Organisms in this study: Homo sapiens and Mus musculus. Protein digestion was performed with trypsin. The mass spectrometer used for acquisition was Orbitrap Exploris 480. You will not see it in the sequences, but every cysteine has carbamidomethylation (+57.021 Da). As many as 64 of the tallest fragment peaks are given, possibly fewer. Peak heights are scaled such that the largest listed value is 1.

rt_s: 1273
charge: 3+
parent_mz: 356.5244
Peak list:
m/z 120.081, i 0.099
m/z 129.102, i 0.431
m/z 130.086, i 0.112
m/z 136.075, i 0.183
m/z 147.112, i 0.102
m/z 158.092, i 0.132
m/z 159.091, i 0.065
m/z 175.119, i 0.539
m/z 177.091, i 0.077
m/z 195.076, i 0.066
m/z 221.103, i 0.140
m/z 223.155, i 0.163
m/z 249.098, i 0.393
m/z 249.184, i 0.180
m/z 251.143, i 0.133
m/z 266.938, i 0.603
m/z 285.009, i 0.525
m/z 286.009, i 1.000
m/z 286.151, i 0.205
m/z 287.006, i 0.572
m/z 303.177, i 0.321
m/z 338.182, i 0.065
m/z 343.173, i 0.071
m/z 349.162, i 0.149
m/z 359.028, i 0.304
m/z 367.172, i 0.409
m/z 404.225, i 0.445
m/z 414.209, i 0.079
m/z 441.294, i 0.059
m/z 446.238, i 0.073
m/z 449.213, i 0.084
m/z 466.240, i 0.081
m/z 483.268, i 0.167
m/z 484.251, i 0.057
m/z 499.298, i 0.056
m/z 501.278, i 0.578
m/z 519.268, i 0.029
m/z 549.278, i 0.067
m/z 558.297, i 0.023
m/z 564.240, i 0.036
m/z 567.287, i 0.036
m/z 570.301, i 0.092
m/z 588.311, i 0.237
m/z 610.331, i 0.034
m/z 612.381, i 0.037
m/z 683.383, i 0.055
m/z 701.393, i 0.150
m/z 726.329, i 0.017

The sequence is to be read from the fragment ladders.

The precursor at m/z 356.5244, charge 3+, has a neutral mass of 1066.551 Da.

y series, C-terminal residue first, counted from water plus a proton (19.018):
y1 175.119: +156.101 = R
y2 303.177: +128.058 = Q
y3 404.225: +101.048 = T
y4 501.278: +97.053 = P
y5 588.311: +87.033 = S
y6 701.393: +113.082 = L/I
From the final y ion to the full peptide (MH+): 366.17 = a gap of unknown composition

We read the b series from the N-terminus, starting from a proton (1.007):
b? 367.172: +366.165 = a gap of unknown composition
b? 567.287: +200.115 = possibly L/I + S, or T + V

From these steps alone: <gap 366.165>LSPTQR. Any L could be I.

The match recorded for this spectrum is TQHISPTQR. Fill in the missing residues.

- TQH: calculated 366.165, observed 366.165
The peptide's calculated mass is 1066.552 Da.

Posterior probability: 99%
Matched peaks: 158.092 [y1-NH3], 175.119 [y1], 251.143 [y4^2], 286.151 [y2-NH3], 303.177 [y2], 338.182 [HIS internal], 349.162 [b3-H2O], 367.172 [b3], 404.225 [y3], 466.240 [QHIS internal], 483.268 [y4-H2O], 484.251 [y4-NH3], 501.278 [y4], 549.278 [b5-H2O], 567.287 [b5], 570.301 [y5-H2O], 588.311 [y5], 683.383 [y6-H2O], 701.393 [y6]